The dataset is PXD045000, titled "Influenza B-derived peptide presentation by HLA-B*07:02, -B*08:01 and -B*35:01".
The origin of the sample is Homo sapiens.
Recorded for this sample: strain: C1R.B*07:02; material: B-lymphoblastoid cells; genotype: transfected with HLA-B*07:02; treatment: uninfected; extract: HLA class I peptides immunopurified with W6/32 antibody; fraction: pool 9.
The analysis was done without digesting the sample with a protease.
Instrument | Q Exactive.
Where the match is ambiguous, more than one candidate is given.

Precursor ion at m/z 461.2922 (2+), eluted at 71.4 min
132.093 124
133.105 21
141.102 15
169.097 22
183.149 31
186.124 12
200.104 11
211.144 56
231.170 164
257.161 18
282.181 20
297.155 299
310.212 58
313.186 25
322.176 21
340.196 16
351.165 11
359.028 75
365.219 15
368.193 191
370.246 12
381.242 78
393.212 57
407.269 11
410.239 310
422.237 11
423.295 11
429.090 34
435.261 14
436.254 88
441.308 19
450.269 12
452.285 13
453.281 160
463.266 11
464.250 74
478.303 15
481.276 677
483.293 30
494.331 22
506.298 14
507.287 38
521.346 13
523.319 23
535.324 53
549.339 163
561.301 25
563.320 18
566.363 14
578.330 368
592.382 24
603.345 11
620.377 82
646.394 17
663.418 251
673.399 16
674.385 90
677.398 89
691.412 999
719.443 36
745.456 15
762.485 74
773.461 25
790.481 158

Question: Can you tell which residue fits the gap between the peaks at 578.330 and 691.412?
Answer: Delta = 113.082; match: leucine or isoleucine (L/I) (residue mass 113.084).

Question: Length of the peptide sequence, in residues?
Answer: 9 residues in total.

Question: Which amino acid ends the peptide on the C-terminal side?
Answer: Leucine or isoleucine (L/I)

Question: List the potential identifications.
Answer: APAQLPLVL
Conf.: 0.95

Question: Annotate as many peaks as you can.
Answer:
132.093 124 n/a
133.105 21 n/a
141.102 15 a2+
169.097 22 b2+
183.149 31 internal LP-CO
186.124 12 n/a
200.104 11 internal AQ
211.144 56 internal LP
231.170 164 y2+
257.161 18 n/a
282.181 20 n/a
297.155 299 internal PAQ
310.212 58 internal PLV
313.186 25 internal AQL
322.176 21 n/a
340.196 16 a4+
351.165 11 b4-NH3+
359.028 75 n/a
365.219 15 n/a
368.193 191 b4+
370.246 12 n/a
381.242 78 n/a
393.212 57 n/a
407.269 11 n/a
410.239 310 internal PAQL
422.237 11 n/a
423.295 11 y4-H2O+
429.090 34 n/a
435.261 14 n/a
436.254 88 n/a
441.308 19 y4+
450.269 12 n/a
452.285 13 precursor-H2O++
453.281 160 a5+
463.266 11 b5-H2O+
464.250 74 b5-NH3+
478.303 15 n/a
481.276 677 b5+
483.293 30 n/a
494.331 22 n/a
506.298 14 n/a
507.287 38 n/a
521.346 13 n/a
523.319 23 n/a
535.324 53 n/a
549.339 163 n/a
561.301 25 b6-NH3+
563.320 18 n/a
566.363 14 n/a
578.330 368 b6+
592.382 24 n/a
603.345 11 n/a
620.377 82 internal PAQLPL
646.394 17 n/a
663.418 251 a7+
673.399 16 b7-H2O+
674.385 90 b7-NH3+
677.398 89 n/a
691.412 999 b7+
719.443 36 n/a
745.456 15 n/a
762.485 74 a8+
773.461 25 b8-NH3+
790.481 158 b8+